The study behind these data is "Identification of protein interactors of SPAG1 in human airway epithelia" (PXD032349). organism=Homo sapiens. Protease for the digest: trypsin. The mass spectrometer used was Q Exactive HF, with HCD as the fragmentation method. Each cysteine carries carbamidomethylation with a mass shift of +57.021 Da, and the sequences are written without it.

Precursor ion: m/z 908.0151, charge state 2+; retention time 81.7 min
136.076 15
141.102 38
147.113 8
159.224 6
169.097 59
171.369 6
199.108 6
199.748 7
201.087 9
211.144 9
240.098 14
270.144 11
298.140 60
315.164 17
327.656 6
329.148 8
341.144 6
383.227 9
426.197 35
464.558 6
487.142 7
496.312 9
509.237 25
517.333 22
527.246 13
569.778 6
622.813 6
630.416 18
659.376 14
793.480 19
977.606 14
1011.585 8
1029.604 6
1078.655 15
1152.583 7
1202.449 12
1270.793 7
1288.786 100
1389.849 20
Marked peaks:
  1288.786 y12
  298.140 b3
  169.097 b2
  141.102 a2
  426.197 b4
  509.237 b5-18
  517.333 y5
  1389.849 y13
  793.480 y7
  630.416 y6
  1078.655 y10
  136.076 imm(Y)
  659.376 int(PLTALY)
  977.606 y9
  527.246 b5
  270.144 a3
  383.227 int(PLTA)
  211.144 int(PL)
  201.087 int(AE)
  496.312 int(PLTAL)
  147.113 y1
  329.148 int(AEQ)
  1270.793 y12-18
  199.108 int(TP)
ID: PAEQTPLTALYLGSLIK
Match confidence: 99%
Alternative assignments: none in contention
Calculated mass: 1814.0190 Da
Precursor error: -1.8 ppm
Intensity explained: 82%
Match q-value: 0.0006
Protein match: Retinaldehyde dehydrogenase 3 (ALDH1A3, P47895)
Position in protein: 205-221
Taxon: Homo sapiens
Neutral mass: 1814.016 Da
Residues whose order the peaks leave open: P1-A2, P6-L7, A9-L10, G13-I16